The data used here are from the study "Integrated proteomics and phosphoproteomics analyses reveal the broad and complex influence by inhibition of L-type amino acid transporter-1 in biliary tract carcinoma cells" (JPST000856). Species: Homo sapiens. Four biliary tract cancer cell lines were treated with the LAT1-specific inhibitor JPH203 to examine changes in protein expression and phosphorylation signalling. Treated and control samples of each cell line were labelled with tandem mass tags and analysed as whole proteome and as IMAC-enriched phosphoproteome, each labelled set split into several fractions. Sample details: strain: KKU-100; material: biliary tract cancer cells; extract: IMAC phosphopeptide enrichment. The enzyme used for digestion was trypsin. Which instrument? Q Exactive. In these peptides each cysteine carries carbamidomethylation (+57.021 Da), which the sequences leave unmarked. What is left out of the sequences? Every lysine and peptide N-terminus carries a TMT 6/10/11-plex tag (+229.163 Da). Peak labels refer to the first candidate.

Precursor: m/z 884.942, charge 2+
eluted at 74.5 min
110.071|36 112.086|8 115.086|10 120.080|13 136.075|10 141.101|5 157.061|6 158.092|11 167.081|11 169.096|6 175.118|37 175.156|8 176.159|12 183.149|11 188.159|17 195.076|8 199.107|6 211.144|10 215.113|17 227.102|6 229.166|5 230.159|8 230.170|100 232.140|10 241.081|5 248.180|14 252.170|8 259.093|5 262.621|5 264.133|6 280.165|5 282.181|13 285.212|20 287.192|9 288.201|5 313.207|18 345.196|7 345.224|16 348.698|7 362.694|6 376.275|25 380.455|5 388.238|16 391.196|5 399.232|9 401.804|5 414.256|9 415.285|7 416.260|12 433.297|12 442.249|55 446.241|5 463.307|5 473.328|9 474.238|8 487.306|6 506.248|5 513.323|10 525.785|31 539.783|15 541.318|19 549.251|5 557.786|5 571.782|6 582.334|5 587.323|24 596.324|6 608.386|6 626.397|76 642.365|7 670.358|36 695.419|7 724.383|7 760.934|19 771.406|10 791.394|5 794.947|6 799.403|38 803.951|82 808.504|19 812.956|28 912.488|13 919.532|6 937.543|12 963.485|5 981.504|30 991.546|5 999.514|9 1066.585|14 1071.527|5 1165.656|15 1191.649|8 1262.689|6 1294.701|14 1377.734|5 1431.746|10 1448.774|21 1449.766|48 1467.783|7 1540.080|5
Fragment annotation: 175.118 y1 | 232.140 y2 | 345.224 y3 | 416.260 y4 | 626.397 y6 | 506.248 b2 | 158.092 y1-NH3 | 215.113 y2-NH3 | 399.232 y4-NH3 | 695.419 y7-H3PO4 | 808.504 y8-H3PO4 | 937.543 y9-H3PO4 | 1066.585 y10-H3PO4 | 1165.656 y11-H3PO4 | 1294.701 y12-H3PO4 | 442.249 b2-CH4SO | 541.318 b3-CH4SO | 670.358 b4-CH4SO | 799.403 b5-CH4SO | 912.488 b6-CH4SO | 112.086 Imm-R-NH3 | 230.170 whole tag
First choice: M[+15.9949]EVEELS[+79.9663]PLALGR 99%
PTMs: oxidation on M1 and phosphorylation on S7
Matched intensity: 38%
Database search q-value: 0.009
Source protein: M-phase inducer phosphatase 2 (CDC25B, P30305)
Protein positions: 243-255
Organism: Homo sapiens